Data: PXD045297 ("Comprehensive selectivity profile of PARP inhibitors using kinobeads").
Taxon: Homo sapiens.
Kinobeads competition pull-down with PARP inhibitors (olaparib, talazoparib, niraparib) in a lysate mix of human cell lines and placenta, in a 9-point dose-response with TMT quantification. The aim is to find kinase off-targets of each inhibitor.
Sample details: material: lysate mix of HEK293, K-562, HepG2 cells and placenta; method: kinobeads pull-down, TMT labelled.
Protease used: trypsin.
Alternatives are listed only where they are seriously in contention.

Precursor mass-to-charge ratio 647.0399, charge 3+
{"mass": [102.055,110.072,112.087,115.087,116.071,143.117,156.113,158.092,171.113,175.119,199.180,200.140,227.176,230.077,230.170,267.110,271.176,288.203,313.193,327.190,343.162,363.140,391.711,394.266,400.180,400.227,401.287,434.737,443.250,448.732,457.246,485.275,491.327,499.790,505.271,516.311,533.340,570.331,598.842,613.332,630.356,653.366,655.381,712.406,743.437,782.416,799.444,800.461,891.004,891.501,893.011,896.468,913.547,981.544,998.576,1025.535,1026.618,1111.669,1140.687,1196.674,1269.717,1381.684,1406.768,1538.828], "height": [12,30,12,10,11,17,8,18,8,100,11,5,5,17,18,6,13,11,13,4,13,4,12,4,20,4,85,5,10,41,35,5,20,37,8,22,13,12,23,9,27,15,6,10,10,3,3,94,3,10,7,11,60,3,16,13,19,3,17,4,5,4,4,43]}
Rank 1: (tmt)-FRHENIIGINDIIR
Conf.: firm
Modified residues: a TMT 6/10/11-plex tag on the N-terminus
Molecular formula: C84[13C]4H144N25[15N]O23
Mass error: -1.2 ppm
Share of listed intensity explained: 83%
Backbone bonds with an ion: 12 of 13
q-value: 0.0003
From protein: Mitogen-activated protein kinase 1 (MAPK1, P28482)
Taxon: Homo sapiens
Stretches of unproven order: F1-R2
Ions assigned:
175.12	y1
800.46	y7
401.29	y3
913.55	y8
1538.83	b11
448.73	b5-17(2+)
457.25	b5(2+)
110.07	immonium H
630.36	y5
598.84	b8(2+)
516.31	y4
400.18	internal GIND
1026.62	y9
230.17	tag ion
158.09	y1-17
230.08	internal ND
1140.69	y10
143.12	internal IG-28
653.37	b3-17
271.18	y2-17
533.34	b2
343.16	internal IND
570.33	b7(2+)
391.71	b4-17(2+)
112.09	immonium R-17
102.06	immonium E
288.20	y2
199.18	internal II-28
896.47	b5-17
743.44	y6
712.41	b10(2+)
613.33	y5-17
505.27	b6-17(2+)
171.11	internal IG
655.38	b9(2+)
267.11	internal HE
227.18	internal II
1269.72	y11
1406.77	y12
1196.67	b8
327.19	b3-17(2+)
400.23	b4(2+)
799.44	b4
782.42	b4-17